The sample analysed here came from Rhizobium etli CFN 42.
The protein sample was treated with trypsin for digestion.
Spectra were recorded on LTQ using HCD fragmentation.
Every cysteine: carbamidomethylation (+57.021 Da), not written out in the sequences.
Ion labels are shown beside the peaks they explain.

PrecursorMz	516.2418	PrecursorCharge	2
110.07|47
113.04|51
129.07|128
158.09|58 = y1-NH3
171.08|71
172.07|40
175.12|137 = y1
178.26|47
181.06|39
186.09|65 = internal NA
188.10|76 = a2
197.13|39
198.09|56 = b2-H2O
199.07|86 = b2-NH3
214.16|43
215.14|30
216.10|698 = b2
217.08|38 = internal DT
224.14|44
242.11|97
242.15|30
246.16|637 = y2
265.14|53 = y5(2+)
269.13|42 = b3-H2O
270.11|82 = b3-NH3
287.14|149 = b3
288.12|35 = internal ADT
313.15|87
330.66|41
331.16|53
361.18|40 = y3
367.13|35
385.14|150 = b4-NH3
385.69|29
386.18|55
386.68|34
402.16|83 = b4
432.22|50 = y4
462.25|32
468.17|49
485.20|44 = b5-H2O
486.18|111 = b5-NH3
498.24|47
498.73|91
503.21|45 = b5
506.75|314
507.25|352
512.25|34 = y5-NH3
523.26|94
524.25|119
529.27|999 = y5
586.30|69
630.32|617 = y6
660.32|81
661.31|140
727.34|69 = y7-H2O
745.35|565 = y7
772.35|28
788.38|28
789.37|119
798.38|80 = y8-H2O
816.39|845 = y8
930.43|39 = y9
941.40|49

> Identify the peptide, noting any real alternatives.
TNADTPADAR
ID confidence: 99%

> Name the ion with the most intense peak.
Assignment for m/z 529.27: y5, i.e. the last 5 residues (PADAR), charge 1+.